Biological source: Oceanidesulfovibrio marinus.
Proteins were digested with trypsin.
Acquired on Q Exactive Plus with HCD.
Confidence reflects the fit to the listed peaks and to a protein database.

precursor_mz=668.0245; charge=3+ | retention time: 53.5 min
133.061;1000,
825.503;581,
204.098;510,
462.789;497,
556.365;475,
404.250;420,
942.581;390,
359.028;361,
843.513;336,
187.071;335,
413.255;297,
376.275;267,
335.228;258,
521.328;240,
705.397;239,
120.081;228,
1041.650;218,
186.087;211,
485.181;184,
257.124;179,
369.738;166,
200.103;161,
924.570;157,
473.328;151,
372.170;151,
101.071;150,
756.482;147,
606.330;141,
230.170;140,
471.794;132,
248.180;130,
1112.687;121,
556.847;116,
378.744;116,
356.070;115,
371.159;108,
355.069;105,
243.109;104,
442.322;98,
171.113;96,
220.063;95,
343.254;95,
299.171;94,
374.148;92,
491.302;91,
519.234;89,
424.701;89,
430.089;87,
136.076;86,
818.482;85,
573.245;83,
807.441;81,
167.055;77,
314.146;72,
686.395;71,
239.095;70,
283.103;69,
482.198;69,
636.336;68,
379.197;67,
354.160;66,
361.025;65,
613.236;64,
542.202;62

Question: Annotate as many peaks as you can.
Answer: 133.061 y1 | 825.503 b6-H2O | 204.098 y2 | 556.365 b3 | 942.581 b7 | 843.513 b6 | 187.071 y2-NH3 | 1041.650 b8 | 186.087 y2-H2O | 257.124 int. AGQ | 924.570 b7-H2O | 101.071 immonium Q | 756.482 b5 | 230.170 whole tag | 1112.687 b9 | 243.109 int. GNA | 442.322 b2 | 343.254 b1 | 299.171 int. VAQ | 374.148 int. MGNA | 314.146 y3-H2O

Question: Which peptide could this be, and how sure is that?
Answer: (tmt)-IVNISSVVAQMGNAGQAN - 0.99

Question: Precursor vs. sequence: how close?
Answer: Error 0.0 ppm vs. calculated m/z 668.0245.

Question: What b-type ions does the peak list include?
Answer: b1, b2, b3, b5, b6, b7, b8 and b9.

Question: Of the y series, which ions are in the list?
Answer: y1 and y2.